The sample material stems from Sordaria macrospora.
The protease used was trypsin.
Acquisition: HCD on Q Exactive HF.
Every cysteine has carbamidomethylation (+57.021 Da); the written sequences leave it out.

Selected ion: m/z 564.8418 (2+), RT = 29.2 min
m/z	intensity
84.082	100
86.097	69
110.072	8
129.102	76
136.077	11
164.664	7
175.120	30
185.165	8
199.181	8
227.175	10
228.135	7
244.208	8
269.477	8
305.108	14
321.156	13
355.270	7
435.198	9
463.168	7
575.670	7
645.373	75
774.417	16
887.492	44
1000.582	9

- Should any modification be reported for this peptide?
  No, none to report.

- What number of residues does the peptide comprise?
  Its length is 9 residues.

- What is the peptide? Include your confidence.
  KLLEPYLPR
Reliability: fairly confident, 90%
Other contenders: none close

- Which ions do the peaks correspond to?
  y1 = 175.12, y5 = 645.37, y6 = 774.42, y7 = 887.49, y8 = 1000.58, b3 = 355.27, int LL-CO = 199.18, int LL = 227.18, Imm-K-NH3 = 84.08, Imm-L/I = 86.10, Imm-Y = 136.08

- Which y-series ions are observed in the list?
  y1, y5, y6, y7 and y8.

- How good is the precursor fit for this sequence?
  Using the theoretical m/z of 564.8424, one obtains an error of -1.1 ppm.